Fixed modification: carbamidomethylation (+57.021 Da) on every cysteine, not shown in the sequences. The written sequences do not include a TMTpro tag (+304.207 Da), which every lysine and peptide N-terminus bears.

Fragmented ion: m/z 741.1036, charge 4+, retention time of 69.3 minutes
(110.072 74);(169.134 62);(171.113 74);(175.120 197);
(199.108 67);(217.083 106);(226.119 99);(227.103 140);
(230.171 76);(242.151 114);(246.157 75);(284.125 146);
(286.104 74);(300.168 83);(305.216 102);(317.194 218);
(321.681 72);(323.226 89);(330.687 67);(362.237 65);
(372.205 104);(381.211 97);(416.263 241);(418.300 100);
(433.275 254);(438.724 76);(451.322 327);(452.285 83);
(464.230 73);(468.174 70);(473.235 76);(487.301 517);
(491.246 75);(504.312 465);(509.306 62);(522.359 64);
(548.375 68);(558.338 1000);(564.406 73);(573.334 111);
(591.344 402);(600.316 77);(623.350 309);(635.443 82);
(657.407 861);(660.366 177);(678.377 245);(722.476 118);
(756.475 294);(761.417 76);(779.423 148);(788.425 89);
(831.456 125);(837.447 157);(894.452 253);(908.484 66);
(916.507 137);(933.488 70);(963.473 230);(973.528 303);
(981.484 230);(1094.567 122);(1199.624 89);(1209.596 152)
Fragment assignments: 175.12 y1 +R; 246.16 y2 +A; 317.19 y3 +A; 416.26 y4 +V; 487.30 y5 +A; 558.34 y6 +A; 657.41 y7 +V; 756.48 y8 +V; 916.51 y9 +C; 973.53 y10 +G; 1199.62 y12 +PE; 600.32 y12(2+); 362.24 b1 +G; 433.28 b2 +A; 504.31 b3 +A; 591.34 b4 +S; 678.38 b5 +S; 779.42 b6 +T; 894.45 b7 +D; 981.48 b8 +S; 1094.57 b9 +L; 1209.60 b10 +D; 300.17 y3-NH3; 573.33 b4-H2O; 660.37 b5-H2O; 761.42 b6-H2O; 963.47 b8-H2O; 171.11 internal VA; 199.11 internal PE-CO; 217.08 internal TD; 227.10 internal PE; 242.15 internal VAA; 284.13 internal GPE; 305.22 tag ion
Peptide: GAASSTDSLDTLS(ph)N(deam)GPEGCVVAAVAAR
ID confidence: fairly high, 90%
Other candidates: n/a
PTMs: phosphorylation on S13 and deamidation on N14
Monoisotopic mass: 2960.3759 Da
Precursor mass error: +3.2 ppm
Matched intensity: 72%
Order not fixed by the main ion series: T11-G15, P16-E17

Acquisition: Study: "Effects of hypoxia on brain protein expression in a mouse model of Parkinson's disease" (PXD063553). Source species: Mus musculus. Experimental condition: strain: C57BL/6J; material: substantia nigra; extract: phosphopeptide enrichment (Fe-NTA); method: TMTpro multiplex, Orbitrap LC-MS/MS; mixed conditions: alpha-synuclein monomer or preformed fibril injection, normoxia (21% oxygen) or hypoxia (11% oxygen). The peptides result from digestion with trypsin. These are HCD spectra.